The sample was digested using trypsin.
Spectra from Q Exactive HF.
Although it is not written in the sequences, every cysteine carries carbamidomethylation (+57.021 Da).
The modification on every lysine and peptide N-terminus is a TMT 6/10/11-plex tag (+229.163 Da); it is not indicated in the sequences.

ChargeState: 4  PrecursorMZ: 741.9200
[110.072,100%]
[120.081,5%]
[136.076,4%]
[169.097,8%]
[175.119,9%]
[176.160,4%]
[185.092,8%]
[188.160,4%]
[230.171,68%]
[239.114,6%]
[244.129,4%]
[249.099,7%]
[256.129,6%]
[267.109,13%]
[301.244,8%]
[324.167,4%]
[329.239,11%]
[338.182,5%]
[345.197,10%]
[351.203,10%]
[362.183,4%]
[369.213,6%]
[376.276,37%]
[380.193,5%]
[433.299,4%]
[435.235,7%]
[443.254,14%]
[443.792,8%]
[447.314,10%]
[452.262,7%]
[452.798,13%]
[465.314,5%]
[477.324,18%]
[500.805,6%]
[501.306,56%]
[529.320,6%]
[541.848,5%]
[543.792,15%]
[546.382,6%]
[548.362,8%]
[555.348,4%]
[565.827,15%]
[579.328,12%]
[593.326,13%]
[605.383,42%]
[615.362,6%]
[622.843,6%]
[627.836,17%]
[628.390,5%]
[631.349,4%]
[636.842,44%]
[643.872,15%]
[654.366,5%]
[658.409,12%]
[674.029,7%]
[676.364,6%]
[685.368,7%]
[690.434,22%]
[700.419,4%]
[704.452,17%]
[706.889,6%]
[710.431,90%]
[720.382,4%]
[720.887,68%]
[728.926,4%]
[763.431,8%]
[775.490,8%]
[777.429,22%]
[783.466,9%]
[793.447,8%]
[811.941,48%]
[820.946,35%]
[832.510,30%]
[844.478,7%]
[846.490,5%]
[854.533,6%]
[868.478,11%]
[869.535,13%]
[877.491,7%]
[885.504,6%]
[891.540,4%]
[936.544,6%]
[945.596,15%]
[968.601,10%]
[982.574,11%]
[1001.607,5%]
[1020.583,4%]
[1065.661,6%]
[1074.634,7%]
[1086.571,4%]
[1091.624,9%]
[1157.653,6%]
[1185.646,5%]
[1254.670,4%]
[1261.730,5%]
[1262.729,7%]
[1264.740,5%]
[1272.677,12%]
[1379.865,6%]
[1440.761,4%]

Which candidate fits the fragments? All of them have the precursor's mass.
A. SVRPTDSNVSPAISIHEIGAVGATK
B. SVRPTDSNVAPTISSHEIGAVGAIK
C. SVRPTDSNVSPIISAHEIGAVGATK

Candidate A, SVRPTDSNVSPAISIHEIGAVGATK. b and y ions matched to peaks: 24 for A, 7 for B and 20 for C.

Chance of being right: 0.99
Peak labels: 110.072: immonium H | 169.097: PA internal | 185.092: SP internal | 230.171: cleaved tag | 239.114: HE-CO internal | 249.099: HE-H2O internal | 256.129: SPA internal | 267.109: HE internal | 338.182: SIH internal | 362.183: IHE-H2O internal | 369.213: SPAI internal | 376.276: y1 | 380.193: IHE internal | 443.254: b6^2 | 477.324: y2 | 543.792: b8^2 | 548.362: y3 | 555.348: b3-NH3 | 593.326: b9^2 | 605.383: y4 | 627.836: b10-H2O^2 | 636.842: b10^2 | 674.029: b17^3 | 676.364: b11-H2O^2 | 685.368: b11^2 | 704.452: y5 | 720.887: b12^2 | 775.490: y6 | 777.429: b13^2 | 811.941: b14-H2O^2 | 820.946: b14^2 | 832.510: y7 | 868.478: b6-NH3 | 877.491: b15^2 | 885.504: b6 | 945.596: y8 | 1074.634: y9 | 1086.571: b8 | 1157.653: a9 | 1185.646: b9 | 1254.670: b10-H2O | 1272.677: b10 | 1440.761: b12